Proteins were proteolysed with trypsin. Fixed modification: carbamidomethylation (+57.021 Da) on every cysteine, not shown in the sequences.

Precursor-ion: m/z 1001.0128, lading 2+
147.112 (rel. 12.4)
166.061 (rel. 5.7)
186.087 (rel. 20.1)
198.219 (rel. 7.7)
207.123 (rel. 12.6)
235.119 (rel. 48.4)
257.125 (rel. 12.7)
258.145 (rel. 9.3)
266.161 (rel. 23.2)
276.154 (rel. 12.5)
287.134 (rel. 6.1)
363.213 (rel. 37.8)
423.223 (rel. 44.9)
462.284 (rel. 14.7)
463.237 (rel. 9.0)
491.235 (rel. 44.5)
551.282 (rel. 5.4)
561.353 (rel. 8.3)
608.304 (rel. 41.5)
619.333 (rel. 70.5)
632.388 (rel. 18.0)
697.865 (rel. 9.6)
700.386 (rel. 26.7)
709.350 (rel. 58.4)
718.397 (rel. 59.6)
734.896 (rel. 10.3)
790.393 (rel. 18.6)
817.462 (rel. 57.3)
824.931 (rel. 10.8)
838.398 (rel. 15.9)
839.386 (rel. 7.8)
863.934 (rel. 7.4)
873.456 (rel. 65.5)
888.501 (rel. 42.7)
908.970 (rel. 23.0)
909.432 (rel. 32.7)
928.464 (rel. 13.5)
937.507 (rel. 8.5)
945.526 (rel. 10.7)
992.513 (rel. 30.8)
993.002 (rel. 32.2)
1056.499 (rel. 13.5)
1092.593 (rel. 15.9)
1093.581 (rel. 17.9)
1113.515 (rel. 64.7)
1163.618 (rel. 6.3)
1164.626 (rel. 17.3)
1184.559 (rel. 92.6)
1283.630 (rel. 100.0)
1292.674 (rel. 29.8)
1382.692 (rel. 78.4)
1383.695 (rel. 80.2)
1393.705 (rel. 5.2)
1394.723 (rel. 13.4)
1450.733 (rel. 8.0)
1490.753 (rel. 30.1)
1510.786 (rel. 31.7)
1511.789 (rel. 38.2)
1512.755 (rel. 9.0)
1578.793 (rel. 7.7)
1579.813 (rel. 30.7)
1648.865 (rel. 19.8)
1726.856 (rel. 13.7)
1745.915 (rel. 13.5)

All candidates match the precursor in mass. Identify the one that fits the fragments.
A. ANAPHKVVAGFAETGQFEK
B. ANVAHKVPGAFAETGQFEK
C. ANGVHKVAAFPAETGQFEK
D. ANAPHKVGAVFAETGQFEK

Option: A; peptide: ANAPHKVVAGFAETGQFEK.

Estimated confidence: 99%
Fragment matches: y1 at 147.112; y2 at 276.154; y3 at 423.223; y4 at 551.282; y5 at 608.304; y6 at 709.350; y7 at 838.398; y8 at 909.432; y9 at 1056.499; y10 at 1113.515; y11 at 1184.559; y12 at 1283.630; y13 at 1382.692; y14 at 1510.786; b2 at 186.087; b3 at 257.125; b5 at 491.235; b6 at 619.333; b7 at 718.397; b8 at 817.462; b9 at 888.501; b10 at 945.526; b11 at 1092.593; b12 at 1163.618; b13 at 1292.674; b14 at 1393.705; b15 at 1450.733; b16 at 1578.793; y2-18 at 258.145; y16-18^2+ at 863.934; b7-18 at 700.386; a5 at 463.237; p-17^2+ at 992.513; internal PH-28 at 207.123; internal PH at 235.119; internal HK at 266.161; internal TGQ at 287.134; internal PHK at 363.213; internal PHKV at 462.284; internal PHKVV at 561.353; internal PHKVVA at 632.388; y13 iso1 at 1383.695; y14 iso1 at 1511.789